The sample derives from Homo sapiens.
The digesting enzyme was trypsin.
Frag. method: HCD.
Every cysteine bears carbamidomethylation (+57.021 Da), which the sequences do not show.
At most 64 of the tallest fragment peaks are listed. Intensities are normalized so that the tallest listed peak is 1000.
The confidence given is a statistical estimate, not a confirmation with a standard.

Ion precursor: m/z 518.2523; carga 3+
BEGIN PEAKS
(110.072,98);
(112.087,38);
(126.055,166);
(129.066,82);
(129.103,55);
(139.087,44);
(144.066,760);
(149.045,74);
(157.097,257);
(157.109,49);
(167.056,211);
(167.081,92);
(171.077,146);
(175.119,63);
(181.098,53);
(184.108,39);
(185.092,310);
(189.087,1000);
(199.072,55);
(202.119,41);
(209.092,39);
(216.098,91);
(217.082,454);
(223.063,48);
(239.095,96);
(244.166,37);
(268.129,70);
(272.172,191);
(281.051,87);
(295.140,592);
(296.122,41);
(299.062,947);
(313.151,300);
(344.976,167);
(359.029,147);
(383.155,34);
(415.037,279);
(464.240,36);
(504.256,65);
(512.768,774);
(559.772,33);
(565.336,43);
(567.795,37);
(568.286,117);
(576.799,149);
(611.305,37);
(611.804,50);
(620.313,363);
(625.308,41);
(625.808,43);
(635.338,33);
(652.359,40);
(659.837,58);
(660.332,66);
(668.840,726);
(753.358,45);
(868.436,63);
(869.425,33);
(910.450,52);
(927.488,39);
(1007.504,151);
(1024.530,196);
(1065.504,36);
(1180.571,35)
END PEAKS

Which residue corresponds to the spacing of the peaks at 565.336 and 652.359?
Observed 87.023, residue mass 87.032, matched to serine (S).

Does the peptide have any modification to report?
No, none.

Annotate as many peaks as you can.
{"110.072": "Imm-H", "112.087": "Imm-R-NH3", "157.097": "int(PS-CO)", "157.109": "y1-H2O", "167.081": "int(PS-H2O)", "175.119": "y1", "185.092": "int(PS)", "189.087": "a2", "199.072": "b2-H2O", "216.098": "int(SQ)", "217.082": "b2", "272.172": "y2", "295.140": "int(PSQ-H2O)", "296.122": "b3-H2O", "313.151": "int(PSQ)", "383.155": "b4-H2O", "464.240": "y8++", "504.256": "y9-NH3++", "512.768": "y9++", "565.336": "y4", "567.795": "y10-H2O++", "568.286": "y10-NH3++", "576.799": "y10++", "611.305": "y11-H2O++", "611.804": "y11-NH3++", "620.313": "y11++", "635.338": "y5-NH3", "652.359": "y5", "659.837": "y12-H2O++", "660.332": "y12-NH3++", "668.840": "y12++", "910.450": "y8-NH3", "1007.504": "y9-NH3", "1024.530": "y9"}

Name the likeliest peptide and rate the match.
DTPSQPSSTSHRPR
Est. probability: 99%
Lower-ranked matches: n/a

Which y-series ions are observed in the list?
y1, y2, y4, y5, y8, y9, y10, y11 and y12.

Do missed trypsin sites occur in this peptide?
None present.

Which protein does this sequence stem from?
WD repeat and FYVE domain-containing protein 3 (WDFY3, Q8IZQ1), residues 3299 to 3312.

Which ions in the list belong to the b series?
b2.